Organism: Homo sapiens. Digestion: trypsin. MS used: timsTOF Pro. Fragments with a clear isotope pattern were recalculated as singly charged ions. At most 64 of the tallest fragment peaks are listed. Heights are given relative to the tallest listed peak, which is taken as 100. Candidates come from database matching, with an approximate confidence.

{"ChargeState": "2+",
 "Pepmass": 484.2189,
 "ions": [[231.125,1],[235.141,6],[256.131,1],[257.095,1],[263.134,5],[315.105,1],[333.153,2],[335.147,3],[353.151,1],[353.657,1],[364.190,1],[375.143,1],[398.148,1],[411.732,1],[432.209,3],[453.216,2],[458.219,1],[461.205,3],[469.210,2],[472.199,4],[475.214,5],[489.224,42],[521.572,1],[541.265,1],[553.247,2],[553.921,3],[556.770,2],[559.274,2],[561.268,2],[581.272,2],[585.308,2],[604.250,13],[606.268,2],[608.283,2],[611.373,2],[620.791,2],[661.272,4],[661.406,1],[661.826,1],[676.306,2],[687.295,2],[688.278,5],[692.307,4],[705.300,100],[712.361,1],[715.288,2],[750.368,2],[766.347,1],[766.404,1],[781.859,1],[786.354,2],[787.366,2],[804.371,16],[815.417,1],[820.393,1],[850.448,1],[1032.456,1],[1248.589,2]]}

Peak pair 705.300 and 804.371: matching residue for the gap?
Gap 99.071: valine (V), residue mass 99.068.

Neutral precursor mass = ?
Evaluating 2 × (m/z − 1.00728) gives 966.423 Da.

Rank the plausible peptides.
YVTDGPC(+57.02)R (0.99)

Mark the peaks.
- y2, 335.147
- y3, 432.209
- y4, 489.224
- y5, 604.250
- y6, 705.300
- y6^2+, 353.151
- y7, 804.371
- b3, 364.190
- y4-NH3, 472.199
- y6-H2O, 687.295
- y6-NH3, 688.278
- y7-H2O, 786.354
- b4-H2O, 461.205
- a2, 235.141
- prec-H2O^2+, 475.214

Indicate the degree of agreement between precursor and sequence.
Error +0.3 ppm vs. calculated m/z 484.2187.

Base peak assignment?
At m/z 705.300: y6, corresponding to the last 6 residues (TDGPCR), charge 1+.

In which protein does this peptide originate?
Sclerostin (SOST, Q9BQB4), residues 88 to 95.

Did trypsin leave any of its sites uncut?
No, none.